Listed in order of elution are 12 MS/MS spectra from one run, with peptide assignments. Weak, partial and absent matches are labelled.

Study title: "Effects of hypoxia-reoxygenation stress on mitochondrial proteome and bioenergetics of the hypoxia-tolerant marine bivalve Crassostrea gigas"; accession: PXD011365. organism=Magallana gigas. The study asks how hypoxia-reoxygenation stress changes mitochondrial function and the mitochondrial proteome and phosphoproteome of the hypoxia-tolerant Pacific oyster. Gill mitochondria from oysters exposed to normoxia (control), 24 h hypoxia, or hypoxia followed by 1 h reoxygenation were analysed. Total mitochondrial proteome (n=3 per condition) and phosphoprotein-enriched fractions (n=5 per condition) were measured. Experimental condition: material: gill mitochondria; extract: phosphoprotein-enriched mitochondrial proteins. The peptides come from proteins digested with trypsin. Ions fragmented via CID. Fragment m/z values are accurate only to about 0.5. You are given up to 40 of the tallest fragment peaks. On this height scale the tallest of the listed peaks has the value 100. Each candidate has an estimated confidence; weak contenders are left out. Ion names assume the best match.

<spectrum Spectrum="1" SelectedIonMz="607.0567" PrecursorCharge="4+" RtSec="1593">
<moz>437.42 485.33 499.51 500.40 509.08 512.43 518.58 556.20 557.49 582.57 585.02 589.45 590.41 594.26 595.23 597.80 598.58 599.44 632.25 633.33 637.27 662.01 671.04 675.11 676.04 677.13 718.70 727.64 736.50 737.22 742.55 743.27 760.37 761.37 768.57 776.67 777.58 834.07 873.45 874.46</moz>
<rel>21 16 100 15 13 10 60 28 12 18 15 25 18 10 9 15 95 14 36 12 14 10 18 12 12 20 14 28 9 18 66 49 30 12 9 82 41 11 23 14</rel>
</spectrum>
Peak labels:
ion	m/z
y5	632.25
y6 +Q	760.37
y7 +I	873.45
y7++	437.42
y20+++	742.55
b13++	671.04
b14++ +I	727.64
b15+++ or y4	518.58
y5 iso1	633.33
y6 iso1	761.37
y7 iso1	874.46
Call: VTAEDKGTGTKN[Deamidated]HIVIQNDNNR (more likely than not, 70%); or VTAEDKGTGTKNHIVIQN[Deamidated]DNNR (less likely, 5%)
Same sequence; the site is what is uncertain.

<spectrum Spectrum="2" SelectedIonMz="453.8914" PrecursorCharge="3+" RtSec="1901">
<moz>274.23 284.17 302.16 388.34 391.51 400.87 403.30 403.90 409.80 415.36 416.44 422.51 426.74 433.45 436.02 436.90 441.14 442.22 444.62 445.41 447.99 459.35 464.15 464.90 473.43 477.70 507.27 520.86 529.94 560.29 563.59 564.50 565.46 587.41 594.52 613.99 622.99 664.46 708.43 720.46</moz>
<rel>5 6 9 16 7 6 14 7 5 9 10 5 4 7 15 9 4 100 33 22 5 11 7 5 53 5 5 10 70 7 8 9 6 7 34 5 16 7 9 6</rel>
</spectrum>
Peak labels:
ion	m/z
y3 +NVR	388.34
y4 +A	459.35
y5 +T	560.29
y7++ +RD	416.44
y8++ +N	473.43
y9++ +L	529.94
y10++ +E	594.52
y11++ +G	622.99
b3 +N[Deamidated]GE	302.16
b4 +L	415.36
b7++ +NRD	400.87
y9-H2O++	520.86
b3-H2O	284.17
b8-H2O++ or y4-NH3	442.22
Call: N[Deamidated]GELNRDTANVR (highly likely, 95%)
Error: -1.1 ppm
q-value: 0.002
Residues the ladder does not order: R6-D7, N10-R12

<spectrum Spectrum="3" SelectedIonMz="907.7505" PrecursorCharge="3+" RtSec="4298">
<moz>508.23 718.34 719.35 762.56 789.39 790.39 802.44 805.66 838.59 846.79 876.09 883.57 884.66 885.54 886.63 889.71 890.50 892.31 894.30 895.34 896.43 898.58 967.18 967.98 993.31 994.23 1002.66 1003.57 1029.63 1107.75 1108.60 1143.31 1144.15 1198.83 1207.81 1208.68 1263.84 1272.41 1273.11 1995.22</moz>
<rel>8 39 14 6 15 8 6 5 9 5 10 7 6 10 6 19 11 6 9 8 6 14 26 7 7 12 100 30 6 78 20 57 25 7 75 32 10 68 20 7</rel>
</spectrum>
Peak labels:
ion	m/z
y4	508.23
y6 +PI	718.34
y7 +A	789.39
y15++	846.79
b10	1029.63
b16++	838.59
b18++ +EK	967.18
b19++ +A	1002.66
b21++ +PI	1107.75
b22++ +A	1143.31
b22+++	762.56
b23++ +E	1207.81
b23+++	805.66
b24++ +E	1272.41
b9-H2O	898.58
b23-H2O++	1198.83
y6 iso1	719.35
y7 iso1	790.39
Call: LKTTN[Deamidated]GDNALTEGTEEEKAPIAEEC[Carbamidomethyl] (more likely than not, 70%); or LKTTNGDN[Deamidated]ALTEGTEEEKAPIAEEC[Carbamidomethyl] (less likely, 15%)
Same sequence; the site is what is uncertain.

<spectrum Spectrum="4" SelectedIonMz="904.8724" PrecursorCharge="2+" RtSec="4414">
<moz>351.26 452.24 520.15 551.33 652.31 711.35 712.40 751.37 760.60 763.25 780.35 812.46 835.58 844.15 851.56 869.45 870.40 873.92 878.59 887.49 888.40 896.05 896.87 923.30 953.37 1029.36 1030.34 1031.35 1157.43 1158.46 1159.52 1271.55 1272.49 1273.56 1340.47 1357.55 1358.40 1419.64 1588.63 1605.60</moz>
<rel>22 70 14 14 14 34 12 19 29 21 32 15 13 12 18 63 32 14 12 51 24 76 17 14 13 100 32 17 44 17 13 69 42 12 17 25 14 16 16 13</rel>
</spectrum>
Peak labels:
ion	m/z
y3 +FGK	351.26
y4 +T	452.24
y5 +V	551.33
y6 +C[Carbamidomethyl]	711.35
y7 +T	812.46
y8 +G	869.45
y9 +C[Carbamidomethyl]	1029.36
y10 +Q	1157.43
y11 +N	1271.55
y13++ +TF	760.60
b5	652.31
b6 +Q	780.35
b11	1357.55
b13 +TF	1605.60
y13-H2O++	751.37
b4-H2O	520.15
b6-NH3	763.25
b7-NH3	923.30
b11-NH3	1340.47
b13-NH3	1588.63
precursor-H2O++	896.05
y6 iso1	712.40
y8 iso1	870.40
y9 iso1	1030.34
y10 iso1	1158.46
y11 iso1	1272.49
b11 iso1	1358.40
Call: C[Propionamide]DTFNQC[Carbamidomethyl]GTC[Carbamidomethyl]VTFGK (more likely than not, 70%)

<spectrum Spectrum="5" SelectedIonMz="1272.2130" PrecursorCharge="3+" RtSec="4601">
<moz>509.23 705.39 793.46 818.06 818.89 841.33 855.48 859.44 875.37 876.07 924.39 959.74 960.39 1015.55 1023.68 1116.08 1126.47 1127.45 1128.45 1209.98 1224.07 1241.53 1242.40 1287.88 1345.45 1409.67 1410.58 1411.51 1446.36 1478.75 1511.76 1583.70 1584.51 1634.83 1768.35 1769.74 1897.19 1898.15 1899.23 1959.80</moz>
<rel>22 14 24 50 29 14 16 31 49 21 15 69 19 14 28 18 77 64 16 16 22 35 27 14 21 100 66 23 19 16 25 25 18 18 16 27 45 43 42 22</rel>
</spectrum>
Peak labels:
ion	m/z
y7	859.44
y10 +PAV	1126.47
y11 +D	1241.53
y13 +PA	1409.67
y15 +PQ	1634.83
y15++	818.06
y16++ +D	875.37
y18++ +PA	959.74
y19++ +Q	1023.68
y21++ +GQ	1116.08
b9	793.46
b10 +M	924.39
b16	1583.70
y7-H2O	841.33
b18-H2O++	876.07
b8-NH3 or y13++	705.39
y10 iso1	1127.45
y11 iso1	1242.40
y13 iso1	1410.58
b16 iso1	1584.51
Call: AAPPADQAAMDTQEGEGQQPADPQPADPAVEEQGMEH at M+1 (less likely, 30%); or AAPPADQAAMDTQEGEGQ[Deamidated]QPADPQPADPAVEEQGMEH (less likely, 20%); or AAPPADQAAMDTQ[Deamidated]EGEGQQPADPQPADPAVEEQGMEH (less likely, 20%); or AAPPADQAAMDTQEGEGQQ[Deamidated]PADPQPADPAVEEQGMEH (less likely, 10%)

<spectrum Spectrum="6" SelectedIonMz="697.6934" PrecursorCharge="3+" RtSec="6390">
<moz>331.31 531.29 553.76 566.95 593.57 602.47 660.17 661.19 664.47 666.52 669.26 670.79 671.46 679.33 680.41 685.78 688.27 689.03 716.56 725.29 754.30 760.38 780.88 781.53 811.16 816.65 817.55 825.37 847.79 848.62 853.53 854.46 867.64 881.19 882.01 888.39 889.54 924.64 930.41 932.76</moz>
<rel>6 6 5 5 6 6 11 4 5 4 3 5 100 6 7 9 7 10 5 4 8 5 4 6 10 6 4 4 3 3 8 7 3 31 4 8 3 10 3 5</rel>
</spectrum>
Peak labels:
ion	m/z
y5	531.29
y8 +DLE	888.39
b7	760.38
b9 +GI	930.41
b11++ +N[Deamidated]S	566.95
b12++ +A	602.47
b15++ +DLE	780.88
b17++ +AE	881.19
b18++ +S	924.64
y8 iso1	889.54
Call: IAHLDPLGIN[Deamidated]SADLEAESPK (highly likely, 95%)
Error: +2.5 ppm
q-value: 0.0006
Residues the ladder does not order: I1-L7, G8-I9, N10-S11, D13-E15, A16-E17, P19-K20

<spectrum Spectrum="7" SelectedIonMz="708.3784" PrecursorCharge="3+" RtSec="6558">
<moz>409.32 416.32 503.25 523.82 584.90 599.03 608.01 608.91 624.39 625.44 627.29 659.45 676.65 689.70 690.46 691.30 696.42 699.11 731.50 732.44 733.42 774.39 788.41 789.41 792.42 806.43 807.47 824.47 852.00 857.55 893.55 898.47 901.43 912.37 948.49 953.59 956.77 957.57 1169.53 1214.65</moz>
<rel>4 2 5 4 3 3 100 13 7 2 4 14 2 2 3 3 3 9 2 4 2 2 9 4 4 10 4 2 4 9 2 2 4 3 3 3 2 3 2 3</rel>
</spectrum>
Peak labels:
ion	m/z
y3 +PHR	409.32
y6 +PLL	732.44
y9++ +PGC[Carbamidomethyl]	523.82
y12++ +PSS	659.45
y15++ +PWL	857.55
b7	806.43
b13++	696.42
b7-H2O	788.41
y6 iso1	733.42
b7 iso1	807.47
Call: PIQAPWLPSSPGC[Carbamidomethyl]PLLPHR (highly likely, 90%)
Error: -0.6 ppm
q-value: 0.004
Residues the ladder does not order: P1-A4, P5-L7, P8-S10, P11-C13, P14-L16, P17-R19

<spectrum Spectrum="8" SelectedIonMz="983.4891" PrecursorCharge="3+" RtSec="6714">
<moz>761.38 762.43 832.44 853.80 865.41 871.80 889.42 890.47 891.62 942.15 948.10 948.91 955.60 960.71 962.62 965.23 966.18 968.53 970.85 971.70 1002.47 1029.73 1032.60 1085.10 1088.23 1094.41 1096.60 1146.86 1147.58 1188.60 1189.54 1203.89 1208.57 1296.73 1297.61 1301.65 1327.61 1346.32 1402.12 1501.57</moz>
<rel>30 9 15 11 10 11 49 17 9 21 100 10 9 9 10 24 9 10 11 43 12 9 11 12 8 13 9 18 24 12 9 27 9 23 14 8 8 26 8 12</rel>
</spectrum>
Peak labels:
ion	m/z
y8	761.38
y9 +A	832.44
y10 +G	889.42
y11 +L	1002.47
y13 +GE	1188.60
y14 +L	1301.65
y20++	1032.60
y21++ +Q	1096.60
y23++ +LT	1203.89
y25++ +GE	1296.73
y26++ +V	1346.32
b23++	1208.57
b20-H2O++	1085.10
y8 iso1	762.43
y10 iso1	890.47
y13 iso1	1189.54
Call: QQVGELTQENDFEKLGELGAGNGGVVMK at M+1 (highly likely, 95%)
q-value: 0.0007
Residues the ladder does not order: G4-E5, L6-T7, E9-K14, G16-E17, G21-G23, G24-K28

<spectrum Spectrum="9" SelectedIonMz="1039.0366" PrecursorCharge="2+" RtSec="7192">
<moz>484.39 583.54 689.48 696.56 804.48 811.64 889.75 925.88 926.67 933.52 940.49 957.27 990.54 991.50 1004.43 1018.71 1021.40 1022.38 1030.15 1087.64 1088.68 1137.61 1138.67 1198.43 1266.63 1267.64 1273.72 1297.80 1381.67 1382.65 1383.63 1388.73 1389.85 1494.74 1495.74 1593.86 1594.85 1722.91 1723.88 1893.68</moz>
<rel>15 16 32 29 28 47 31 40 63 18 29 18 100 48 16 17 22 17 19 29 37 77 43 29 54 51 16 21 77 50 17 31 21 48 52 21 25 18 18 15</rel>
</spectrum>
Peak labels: none made
Call: unknown

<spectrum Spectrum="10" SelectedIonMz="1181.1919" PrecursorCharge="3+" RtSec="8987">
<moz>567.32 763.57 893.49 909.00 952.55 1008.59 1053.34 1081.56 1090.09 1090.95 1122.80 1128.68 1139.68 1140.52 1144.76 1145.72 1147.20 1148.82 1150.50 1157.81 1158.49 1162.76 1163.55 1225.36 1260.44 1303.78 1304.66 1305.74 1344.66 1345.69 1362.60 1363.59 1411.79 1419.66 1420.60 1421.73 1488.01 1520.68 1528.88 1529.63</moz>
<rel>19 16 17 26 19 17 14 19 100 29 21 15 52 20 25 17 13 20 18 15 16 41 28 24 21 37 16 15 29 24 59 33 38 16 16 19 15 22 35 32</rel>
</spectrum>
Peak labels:
ion	m/z
y5	567.32
y9	893.49
y12 +GC[Carbamidomethyl]D	1225.36
y15++ +GNE	763.57
y18++ +GSF	909.00
y19++ +S	952.55
y21++ +DC[Carbamidomethyl]	1090.09
y22++ +V	1139.68
y24++ +QL	1260.44
y25++ +S	1303.78
y27++ +SE	1411.79
y29++ +SF	1528.88
b11	1150.50
b13 +LV	1362.60
b22++	1158.49
b29++	1488.01
b19++ or y10	1008.59
b13 iso1	1363.59
Call: TGNLVSFSESQLVDC[Carbamidomethyl]SGSFGNEGC[Carbamidomethyl]DGGLVDSAFK at M+1 (highly likely, 90%)
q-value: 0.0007
Residues the ladder does not order: T1-V5, S6-F7, S8-E9, D14-C15, G17-F19, G20-E22, G23-D25, G26-V29, D30-K34

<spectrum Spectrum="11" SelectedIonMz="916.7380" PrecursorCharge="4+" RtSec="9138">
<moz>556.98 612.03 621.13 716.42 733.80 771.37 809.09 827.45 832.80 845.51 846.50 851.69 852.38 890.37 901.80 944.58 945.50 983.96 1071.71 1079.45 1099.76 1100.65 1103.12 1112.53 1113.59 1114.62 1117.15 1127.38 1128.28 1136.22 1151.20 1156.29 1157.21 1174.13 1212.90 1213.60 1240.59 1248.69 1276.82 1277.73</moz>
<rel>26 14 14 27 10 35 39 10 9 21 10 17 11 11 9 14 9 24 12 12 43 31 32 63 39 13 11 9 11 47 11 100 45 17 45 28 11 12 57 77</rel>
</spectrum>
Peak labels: none made
Call: unidentified

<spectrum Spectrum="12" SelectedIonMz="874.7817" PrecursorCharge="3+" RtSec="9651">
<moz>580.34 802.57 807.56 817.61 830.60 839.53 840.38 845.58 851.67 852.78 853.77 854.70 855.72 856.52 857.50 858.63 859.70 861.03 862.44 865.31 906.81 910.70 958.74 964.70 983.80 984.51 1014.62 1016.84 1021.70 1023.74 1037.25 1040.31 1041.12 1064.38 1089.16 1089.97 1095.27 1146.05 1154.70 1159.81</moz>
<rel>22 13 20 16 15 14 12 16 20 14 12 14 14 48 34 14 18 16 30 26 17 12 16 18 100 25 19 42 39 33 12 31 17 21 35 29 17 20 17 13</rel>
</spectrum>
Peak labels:
ion	m/z
y5	580.34
y7 +NI	807.56
y17++	1023.74
y19++ +YV	1154.70
b14++	851.67
b17++ +LNI	1021.70
b18++ +F	1095.27
Call: SLLYVYDDM[Oxidation]PLFDLLNIFQTGK at M+1 (about even, 45%)